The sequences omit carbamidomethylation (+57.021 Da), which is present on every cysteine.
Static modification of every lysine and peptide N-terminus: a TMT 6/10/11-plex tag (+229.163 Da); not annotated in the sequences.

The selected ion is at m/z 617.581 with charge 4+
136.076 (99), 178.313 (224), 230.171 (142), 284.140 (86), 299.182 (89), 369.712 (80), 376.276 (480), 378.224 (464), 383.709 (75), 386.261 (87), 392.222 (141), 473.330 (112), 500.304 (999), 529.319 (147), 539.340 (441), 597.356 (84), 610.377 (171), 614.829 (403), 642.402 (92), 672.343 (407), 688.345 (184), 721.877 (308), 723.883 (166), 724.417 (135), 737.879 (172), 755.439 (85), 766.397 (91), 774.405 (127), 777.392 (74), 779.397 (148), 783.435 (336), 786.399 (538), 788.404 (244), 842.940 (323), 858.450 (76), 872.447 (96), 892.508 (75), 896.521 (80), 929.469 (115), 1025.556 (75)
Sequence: GVNPWIEVDGGVTPANAYK, carrying a sodium ion in place of a proton (+21.982 Da) at an undetermined site
Confidence in the match: strong, 90%
Other candidates: -
Ion assignments: 500.304 b3, 786.399 y13++, 376.276 y1, 539.340 y2, 672.343 y11++, 783.435 b5, 842.940 y14++, 721.877 y12++, 610.377 y3, 230.171 intact tag, 724.417 y4, 136.076 imm(Y), 386.261 b2, 284.140 internal-PW, 755.439 a5, 597.356 b4, 896.521 b6, 1025.556 b7, 892.508 y6, 777.392 y13-H2O++

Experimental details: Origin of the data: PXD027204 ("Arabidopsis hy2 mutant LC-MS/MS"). Sample source (organism): Arabidopsis thaliana. Sample details: strain: Col-4; material: seedlings; genotype: wild type; medium: half-strength Murashige and Skoog, 1% sucrose, agar; fraction: 5. Protein cleavage by trypsin. Measured on Orbitrap Fusion Lumos (HCD).